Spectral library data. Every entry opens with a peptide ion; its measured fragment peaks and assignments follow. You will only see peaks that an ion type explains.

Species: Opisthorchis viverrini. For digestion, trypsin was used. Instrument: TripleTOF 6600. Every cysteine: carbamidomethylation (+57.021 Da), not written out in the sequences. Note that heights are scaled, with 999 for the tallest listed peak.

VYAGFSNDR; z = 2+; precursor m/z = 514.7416
136.075 254 Y immonium
175.120 40 y1
235.105 31 int YA
235.141 517 a2
263.138 523 b2
334.177 101 b3
391.197 40 b4
456.204 30 y8-H2O(2+)
465.212 50 y8(2+)
491.217 171 y4
505.732 70 precursor-H2O(2+)
678.279 30 y6-NH3
695.301 420 y6
749.322 23 y7-NH3
766.346 999 y7
Confidence: 98%

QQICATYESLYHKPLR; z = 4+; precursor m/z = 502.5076
136.076 405 Y immonium
240.096 144 b2-NH3
353.182 100 b3-NH3
370.214 96 b3
512.229 144 b4-H2O
513.356 100 y4
530.234 214 b4
583.263 177 b5-H2O
601.279 155 b5
650.412 243 y5
684.307 256 b6-H2O
685.292 88 b6-NH3
702.323 144 b6
810.393 72 y13-H2O(2+)
813.474 255 y6
926.545 89 y7
1124.616 222 y9-H2O
1142.633 968 y9
1305.690 999 y10
1406.738 365 y11
1477.794 194 y12
Confidence: 99%